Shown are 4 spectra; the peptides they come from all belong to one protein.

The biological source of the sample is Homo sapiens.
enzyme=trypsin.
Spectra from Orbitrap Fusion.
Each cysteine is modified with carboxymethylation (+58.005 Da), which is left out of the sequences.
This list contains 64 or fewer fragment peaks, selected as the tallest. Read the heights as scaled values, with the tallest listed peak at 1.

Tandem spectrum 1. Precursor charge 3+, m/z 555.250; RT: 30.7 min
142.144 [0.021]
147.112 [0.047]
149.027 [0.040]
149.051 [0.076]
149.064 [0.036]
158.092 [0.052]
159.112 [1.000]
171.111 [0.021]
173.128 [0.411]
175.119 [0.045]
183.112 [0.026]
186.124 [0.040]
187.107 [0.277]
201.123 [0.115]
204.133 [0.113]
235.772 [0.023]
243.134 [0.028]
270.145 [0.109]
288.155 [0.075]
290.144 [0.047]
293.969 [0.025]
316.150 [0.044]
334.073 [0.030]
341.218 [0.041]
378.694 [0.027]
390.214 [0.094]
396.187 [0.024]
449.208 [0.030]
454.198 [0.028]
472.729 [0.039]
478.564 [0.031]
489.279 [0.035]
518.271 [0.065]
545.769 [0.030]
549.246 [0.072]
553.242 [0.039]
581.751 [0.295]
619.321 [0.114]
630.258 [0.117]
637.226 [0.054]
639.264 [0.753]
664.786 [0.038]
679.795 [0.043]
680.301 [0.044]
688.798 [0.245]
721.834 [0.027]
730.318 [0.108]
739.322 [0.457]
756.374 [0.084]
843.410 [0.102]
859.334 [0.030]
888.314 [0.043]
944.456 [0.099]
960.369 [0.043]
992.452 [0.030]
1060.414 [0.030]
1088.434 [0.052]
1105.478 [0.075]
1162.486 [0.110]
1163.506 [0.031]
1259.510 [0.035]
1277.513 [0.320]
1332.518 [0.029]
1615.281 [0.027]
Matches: {"SVTVDGCTSHTGAWGK": "firm"}
Peak annotations:
142.144 [0.021] unknown
147.112 [0.047] y1
149.027 [0.040] unknown
149.051 [0.076] unknown
149.064 [0.036] unknown
158.092 [0.052] unknown
159.112 [1.000] a2
171.111 [0.021] unknown
173.128 [0.411] int VT-CO
175.119 [0.045] unknown
183.112 [0.026] int VT-H2O
186.124 [0.040] y2-H2O
187.107 [0.277] b2
201.123 [0.115] int VT
204.133 [0.113] y2
235.772 [0.023] unknown
243.134 [0.028] unknown
270.145 [0.109] b3-H2O
288.155 [0.075] b3
290.144 [0.047] unknown
293.969 [0.025] unknown
316.150 [0.044] int TVD
334.073 [0.030] unknown
341.218 [0.041] unknown
378.694 [0.027] y7^2+
390.214 [0.094] y3
396.187 [0.024] unknown
449.208 [0.030] unknown
454.198 [0.028] unknown
472.729 [0.039] y9^2+
478.564 [0.031] unknown
489.279 [0.035] unknown
518.271 [0.065] y5
545.769 [0.030] unknown
549.246 [0.072] precursor-H2O^3+
553.242 [0.039] y10^2+
581.751 [0.295] y11^2+
619.321 [0.114] y6
630.258 [0.117] y12-H2O^2+
637.226 [0.054] unknown
639.264 [0.753] y12^2+
664.786 [0.038] unknown
679.795 [0.043] y13-H2O^2+
680.301 [0.044] y13-H2O^2+ M+1
688.798 [0.245] y13^2+
721.834 [0.027] unknown
730.318 [0.108] y14-H2O^2+
739.322 [0.457] y14^2+
756.374 [0.084] y7
843.410 [0.102] y8
859.334 [0.030] unknown
888.314 [0.043] unknown
944.456 [0.099] y9
960.369 [0.043] unknown
992.452 [0.030] unknown
1060.414 [0.030] unknown
1088.434 [0.052] y10-NH3
1105.478 [0.075] y10
1162.486 [0.110] y11
1163.506 [0.031] unknown
1259.510 [0.035] y12-H2O
1277.513 [0.320] y12
1332.518 [0.029] unknown
1615.281 [0.027] unknown

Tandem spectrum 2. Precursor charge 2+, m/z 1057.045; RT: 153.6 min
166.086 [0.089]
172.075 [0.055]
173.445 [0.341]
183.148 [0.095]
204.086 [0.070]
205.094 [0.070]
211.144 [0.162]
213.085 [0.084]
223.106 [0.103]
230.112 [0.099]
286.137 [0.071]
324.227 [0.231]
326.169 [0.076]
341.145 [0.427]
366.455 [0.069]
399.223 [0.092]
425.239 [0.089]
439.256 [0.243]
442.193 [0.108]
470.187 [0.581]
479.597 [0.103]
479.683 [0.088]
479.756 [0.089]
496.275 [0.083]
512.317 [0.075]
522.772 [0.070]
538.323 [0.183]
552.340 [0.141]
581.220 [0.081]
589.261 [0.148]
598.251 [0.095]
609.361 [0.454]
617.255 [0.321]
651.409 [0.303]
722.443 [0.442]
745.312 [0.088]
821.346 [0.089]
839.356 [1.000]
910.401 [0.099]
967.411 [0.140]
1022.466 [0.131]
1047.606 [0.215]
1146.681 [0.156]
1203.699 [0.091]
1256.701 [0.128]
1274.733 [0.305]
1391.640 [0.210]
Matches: {"LPIIDVAPLDVGAPDQEFGF": "firm"}
Peak annotations:
166.086 [0.089] y1
172.075 [0.055] unknown
173.445 [0.341] unknown
183.148 [0.095] a2
204.086 [0.070] unknown
205.094 [0.070] unknown
211.144 [0.162] b2
213.085 [0.084] int PD
223.106 [0.103] y2
230.112 [0.099] unknown
286.137 [0.071] int DVA
324.227 [0.231] b3
326.169 [0.076] int PLD
341.145 [0.427] int PDQ
366.455 [0.069] unknown
399.223 [0.092] int IDVA
425.239 [0.089] int PLDV
439.256 [0.243] int PIID
442.193 [0.108] unknown
470.187 [0.581] int PDQE
479.597 [0.103] unknown
479.683 [0.088] unknown
479.756 [0.089] unknown
496.275 [0.083] unknown
512.317 [0.075] unknown
522.772 [0.070] unknown
538.323 [0.183] int PIIDV
552.340 [0.141] b5
581.220 [0.081] unknown
589.261 [0.148] unknown
598.251 [0.095] unknown
609.361 [0.454] int PIIDVA
617.255 [0.321] int PDQEF
651.409 [0.303] b6
722.443 [0.442] b7
745.312 [0.088] unknown
821.346 [0.089] y7-H2O
839.356 [1.000] y7
910.401 [0.099] y8
967.411 [0.140] y9
1022.466 [0.131] unknown
1047.606 [0.215] b10
1146.681 [0.156] b11
1203.699 [0.091] b12
1256.701 [0.128] unknown
1274.733 [0.305] b13
1391.640 [0.210] y13

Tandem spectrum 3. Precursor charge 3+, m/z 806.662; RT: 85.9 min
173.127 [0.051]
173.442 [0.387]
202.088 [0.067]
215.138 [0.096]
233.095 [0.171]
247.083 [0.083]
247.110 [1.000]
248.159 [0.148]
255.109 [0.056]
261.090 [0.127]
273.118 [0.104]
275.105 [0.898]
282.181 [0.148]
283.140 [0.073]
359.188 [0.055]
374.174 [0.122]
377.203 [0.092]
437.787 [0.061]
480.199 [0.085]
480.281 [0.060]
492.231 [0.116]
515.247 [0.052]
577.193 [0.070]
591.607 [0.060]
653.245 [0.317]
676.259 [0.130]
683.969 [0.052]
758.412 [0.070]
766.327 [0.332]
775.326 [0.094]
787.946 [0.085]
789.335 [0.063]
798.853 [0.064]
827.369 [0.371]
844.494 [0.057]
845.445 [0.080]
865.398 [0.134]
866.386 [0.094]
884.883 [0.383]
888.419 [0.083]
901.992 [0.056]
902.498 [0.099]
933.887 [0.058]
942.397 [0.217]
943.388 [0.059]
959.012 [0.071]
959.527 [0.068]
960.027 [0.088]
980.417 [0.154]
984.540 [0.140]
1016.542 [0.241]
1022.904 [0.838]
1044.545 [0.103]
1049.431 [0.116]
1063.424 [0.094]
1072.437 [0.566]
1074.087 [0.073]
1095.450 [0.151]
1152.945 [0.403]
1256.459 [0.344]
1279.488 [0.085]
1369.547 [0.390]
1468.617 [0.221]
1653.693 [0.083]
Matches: {"ICVCDN(deam)GKVLCDDVICDETK": "firm"}
Peak annotations:
173.127 [0.051] unknown
173.442 [0.387] unknown
202.088 [0.067] unknown
215.138 [0.096] unknown
233.095 [0.171] int CV-CO
247.083 [0.083] unknown
247.110 [1.000] a2
248.159 [0.148] y2
255.109 [0.056] unknown
261.090 [0.127] int CV
273.118 [0.104] unknown
275.105 [0.898] b2
282.181 [0.148] unknown
283.140 [0.073] unknown
359.188 [0.055] y3-H2O
374.174 [0.122] b3
377.203 [0.092] y3
437.787 [0.061] unknown
480.199 [0.085] unknown
480.281 [0.060] unknown
492.231 [0.116] y4
515.247 [0.052] unknown
577.193 [0.070] unknown
591.607 [0.060] unknown
653.245 [0.317] y5
676.259 [0.130] unknown
683.969 [0.052] unknown
758.412 [0.070] unknown
766.327 [0.332] y6
775.326 [0.094] unknown
787.946 [0.085] unknown
789.335 [0.063] unknown
798.853 [0.064] y13^2+
827.369 [0.371] y14^2+
844.494 [0.057] unknown
845.445 [0.080] unknown
865.398 [0.134] y7
866.386 [0.094] unknown
884.883 [0.383] y15^2+
888.419 [0.083] unknown
901.992 [0.056] unknown
902.498 [0.099] unknown
933.887 [0.058] y16-NH3^2+
942.397 [0.217] y16^2+
943.388 [0.059] unknown
959.012 [0.071] unknown
959.527 [0.068] unknown
960.027 [0.088] unknown
980.417 [0.154] y8
984.540 [0.140] unknown
1016.542 [0.241] unknown
1022.904 [0.838] y17^2+
1044.545 [0.103] unknown
1049.431 [0.116] b9
1063.424 [0.094] y18-H2O^2+
1072.437 [0.566] y18^2+
1074.087 [0.073] unknown
1095.450 [0.151] y9
1152.945 [0.403] y19^2+
1256.459 [0.344] y10
1279.488 [0.085] unknown
1369.547 [0.390] y11
1468.617 [0.221] y12
1653.693 [0.083] unknown

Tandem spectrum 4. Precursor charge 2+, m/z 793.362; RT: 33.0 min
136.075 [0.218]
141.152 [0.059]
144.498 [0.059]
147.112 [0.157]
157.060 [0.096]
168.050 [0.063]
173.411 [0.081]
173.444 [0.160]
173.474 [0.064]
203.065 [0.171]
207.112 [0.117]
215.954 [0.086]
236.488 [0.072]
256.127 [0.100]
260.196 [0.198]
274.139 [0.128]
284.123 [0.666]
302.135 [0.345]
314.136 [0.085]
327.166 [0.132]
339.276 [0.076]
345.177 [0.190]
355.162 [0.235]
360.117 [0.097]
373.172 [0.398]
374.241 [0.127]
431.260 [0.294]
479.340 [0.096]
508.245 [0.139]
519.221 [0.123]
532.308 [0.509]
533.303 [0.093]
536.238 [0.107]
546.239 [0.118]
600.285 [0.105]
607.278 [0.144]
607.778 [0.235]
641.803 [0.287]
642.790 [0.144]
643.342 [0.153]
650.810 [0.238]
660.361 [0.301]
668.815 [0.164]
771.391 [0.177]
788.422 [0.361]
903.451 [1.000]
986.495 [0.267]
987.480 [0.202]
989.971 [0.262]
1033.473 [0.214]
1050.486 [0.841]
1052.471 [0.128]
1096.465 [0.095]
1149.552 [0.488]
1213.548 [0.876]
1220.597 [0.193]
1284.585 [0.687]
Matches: {"N(deam)SVAYM(ox)DQQTGNLK": "firm"}
Peak annotations:
136.075 [0.218] Imm-Y
141.152 [0.059] unknown
144.498 [0.059] unknown
147.112 [0.157] y1
157.060 [0.096] unknown
168.050 [0.063] unknown
173.411 [0.081] unknown
173.444 [0.160] unknown
173.474 [0.064] unknown
203.065 [0.171] b2
207.112 [0.117] unknown
215.954 [0.086] unknown
236.488 [0.072] unknown
256.127 [0.100] unknown
260.196 [0.198] y2
274.139 [0.128] a3
284.123 [0.666] b3-H2O
302.135 [0.345] b3
314.136 [0.085] unknown
327.166 [0.132] unknown
339.276 [0.076] unknown
345.177 [0.190] a4
355.162 [0.235] b4-H2O
360.117 [0.097] unknown
373.172 [0.398] b4
374.241 [0.127] y3
431.260 [0.294] y4
479.340 [0.096] unknown
508.245 [0.139] unknown
519.221 [0.123] unknown
532.308 [0.509] y5
533.303 [0.093] unknown
536.238 [0.107] b5
546.239 [0.118] unknown
600.285 [0.105] unknown
607.278 [0.144] y10^2+
607.778 [0.235] unknown
641.803 [0.287] unknown
642.790 [0.144] y11^2+
643.342 [0.153] y6-NH3
650.810 [0.238] unknown
660.361 [0.301] y6
668.815 [0.164] unknown
771.391 [0.177] y7-NH3
788.422 [0.361] y7
903.451 [1.000] y8
986.495 [0.267] unknown
987.480 [0.202] unknown
989.971 [0.262] unknown
1033.473 [0.214] unknown
1050.486 [0.841] y9
1052.471 [0.128] unknown
1096.465 [0.095] unknown
1149.552 [0.488] y10-CH4SO
1213.548 [0.876] y10
1220.597 [0.193] unknown
1284.585 [0.687] y11

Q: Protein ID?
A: Collagen alpha-1(I) chain (COL1A1, P02452).

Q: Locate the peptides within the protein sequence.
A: ICVCDNGKVLCDDVICDETK (60-79), NSVAYMDQQTGNLK (1372-1385), SVTVDGCTSHTGAWGK (1409-1424), LPIIDVAPLDVGAPDQEFGF (1437-1456).

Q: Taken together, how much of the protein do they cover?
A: 5% of the sequence (70 out of 1464 residues).